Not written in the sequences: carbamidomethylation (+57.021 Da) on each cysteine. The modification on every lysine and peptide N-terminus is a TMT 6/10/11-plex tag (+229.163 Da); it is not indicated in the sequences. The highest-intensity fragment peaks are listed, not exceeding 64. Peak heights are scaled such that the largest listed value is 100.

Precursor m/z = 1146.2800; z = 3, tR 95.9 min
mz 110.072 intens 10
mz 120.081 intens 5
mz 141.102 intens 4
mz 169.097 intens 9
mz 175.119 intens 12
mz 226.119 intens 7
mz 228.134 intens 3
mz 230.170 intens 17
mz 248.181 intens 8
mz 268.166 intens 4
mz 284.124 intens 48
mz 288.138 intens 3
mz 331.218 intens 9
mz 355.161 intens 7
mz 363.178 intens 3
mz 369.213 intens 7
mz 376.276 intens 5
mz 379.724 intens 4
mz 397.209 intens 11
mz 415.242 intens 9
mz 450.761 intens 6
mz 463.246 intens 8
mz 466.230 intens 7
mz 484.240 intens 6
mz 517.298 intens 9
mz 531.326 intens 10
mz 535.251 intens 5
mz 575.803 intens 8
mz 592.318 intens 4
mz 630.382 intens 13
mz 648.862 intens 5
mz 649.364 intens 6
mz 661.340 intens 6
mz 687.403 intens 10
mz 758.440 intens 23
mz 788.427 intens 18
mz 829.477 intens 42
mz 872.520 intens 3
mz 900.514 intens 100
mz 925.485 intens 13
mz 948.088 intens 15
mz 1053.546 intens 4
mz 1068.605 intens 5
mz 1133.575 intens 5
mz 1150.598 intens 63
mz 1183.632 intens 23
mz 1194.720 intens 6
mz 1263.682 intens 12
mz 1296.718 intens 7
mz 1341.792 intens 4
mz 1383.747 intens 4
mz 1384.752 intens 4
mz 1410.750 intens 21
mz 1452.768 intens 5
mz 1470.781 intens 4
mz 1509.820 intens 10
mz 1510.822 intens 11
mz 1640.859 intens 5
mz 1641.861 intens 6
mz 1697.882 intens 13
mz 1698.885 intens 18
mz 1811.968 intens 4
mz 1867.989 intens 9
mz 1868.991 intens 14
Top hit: TWLGAAAPADLSSVGLGMVFLPQHGAEATIAR
Posterior probability: 99%
Formula: C152[13C]4H247N40[15N]O44S
Calculated monoisotopic mass: 3435.8176 Da
Error: +0.2 ppm
Bonds covered: 24 of 31
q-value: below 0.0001
Stretches of unproven order: P8-A9, G15-L16, G25-E27, A28-A31
Peak labels: 175.119 is y1 | 531.326 is y5 | 788.427 is y8 | 925.485 is y9 | 463.246 is y9(2+) | 1053.546 is y10 | 1150.598 is y11 | 575.803 is y11(2+) | 1263.682 is y12 | 1410.750 is y13 | 1509.820 is y14 | 1640.859 is y15 | 1697.882 is y16 | 1867.989 is y18 | 331.218 is b1 | 517.298 is b2 | 630.382 is b3 | 687.403 is b4 | 758.440 is b5 | 829.477 is b6 | 900.514 is b7 | 1068.605 is b9 | 1183.632 is b10 | 1296.718 is b11 | 1383.747 is b12 | 1470.781 is b13 | 1133.575 is y11-NH3 | 1452.768 is b13-H2O | 872.520 is a7 | 141.102 is internal AP-CO | 169.097 is internal AP | 226.119 is internal PQ | 228.134 is internal GLG | 284.124 is internal PAD | 288.138 is internal GMV | 355.161 is internal APAD | 363.178 is internal PQH | 397.209 is internal PADL | 484.240 is internal PADLS | 110.072 is immonium H | 120.081 is immonium F | 230.170 is tag ion | 1384.752 is b12 iso1 | 1510.822 is y14 iso1 | 1641.861 is y15 iso1 | 1698.885 is y16 iso1 | 1868.991 is y18 iso1

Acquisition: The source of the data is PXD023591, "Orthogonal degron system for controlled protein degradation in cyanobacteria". The material is from Synechococcus elongatus PCC 7942 = FACHB-805. The study installs and optimizes an orthogonal degron system for inducible, controlled protein degradation in the cyanobacterium Synechococcus elongatus PCC 7942. Proteome-wide effects were assessed by TMT-labelled quantitative proteomics comparing uninduced cultures with cultures induced for 2 h and 4 h, three replicates each, all multiplexed in one run. The peptides result from digestion with trypsin.